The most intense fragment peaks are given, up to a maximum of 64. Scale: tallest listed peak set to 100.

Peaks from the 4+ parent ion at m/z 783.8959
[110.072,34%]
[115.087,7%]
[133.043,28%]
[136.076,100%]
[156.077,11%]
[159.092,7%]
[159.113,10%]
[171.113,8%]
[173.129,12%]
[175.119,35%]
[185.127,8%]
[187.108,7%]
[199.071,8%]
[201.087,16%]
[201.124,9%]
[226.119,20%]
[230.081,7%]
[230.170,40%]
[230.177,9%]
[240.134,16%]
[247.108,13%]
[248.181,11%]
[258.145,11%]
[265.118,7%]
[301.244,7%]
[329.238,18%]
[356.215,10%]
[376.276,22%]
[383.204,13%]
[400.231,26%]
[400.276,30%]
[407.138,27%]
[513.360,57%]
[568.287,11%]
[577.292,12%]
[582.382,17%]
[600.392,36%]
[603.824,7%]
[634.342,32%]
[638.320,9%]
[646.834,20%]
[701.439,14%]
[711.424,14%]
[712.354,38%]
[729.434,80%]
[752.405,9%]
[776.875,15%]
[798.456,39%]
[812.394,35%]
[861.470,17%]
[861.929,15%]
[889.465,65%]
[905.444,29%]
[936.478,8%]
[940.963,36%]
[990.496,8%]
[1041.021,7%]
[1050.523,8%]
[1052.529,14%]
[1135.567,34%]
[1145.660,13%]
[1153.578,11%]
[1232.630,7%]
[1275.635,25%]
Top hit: (tmt)-VALSEC(cam)YTVASVAEMPQNYRPHPQR
Confidence: 99%
Competing matches: n/a
Chemical formula: C133[13C]4H215N38[15N]O41S2
Monoisotopic mass: 3131.5484 Da
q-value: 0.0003
Organism: Homo sapiens
Measured neutral mass: 3131.554 Da
Ions assigned:
* 175.119 = y1
* 400.231 = y3
* 634.342 = y5
* 646.834 = y10^2+
* 712.354 = y11^2+
* 776.875 = y12^2+
* 812.394 = y13^2+
* 861.929 = y14^2+
* 905.444 = y15^2+
* 940.963 = y16^2+
* 990.496 = y17^2+
* 1041.021 = y18^2+
* 329.238 = b1
* 400.276 = b2
* 513.360 = b3
* 600.392 = b4
* 729.434 = b5
* 889.465 = b6
* 1052.529 = b7
* 1153.578 = b8
* 383.204 = y3-NH3
* 936.478 = y7-NH3
* 1050.523 = y8-NH3
* 1275.635 = y10-NH3
* 638.320 = y10-NH3^2+
* 582.382 = b4-H2O
* 711.424 = b5-H2O
* 1135.567 = b8-H2O
* 301.244 = a1
* 701.439 = a5
* 861.470 = a6
* 159.113 = int(SV-CO)
* 171.113 = int(VA)
* 173.129 = int(LS-CO)
* 185.127 = int(AL)
* 187.108 = int(SV)
* 201.087 = int(AE)
* 201.124 = int(LS)
* 226.119 = int(PQ)
* 240.134 = int(VAS-H2O)
* 247.108 = int(YT-H2O)
* 258.145 = int(VAS)
* 265.118 = int(YT)
* 110.072 = imm(H)
* 133.043 = imm(C(cam))
* 136.076 = imm(Y)
* 230.170 = intact tag

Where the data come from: The material is from Homo sapiens. The sample: run type: fraction series; material: cells; fraction: 5. The peptides come from proteins digested with trypsin. Fragmentation was carried out by HCD, with Q Exactive HF as the instrument.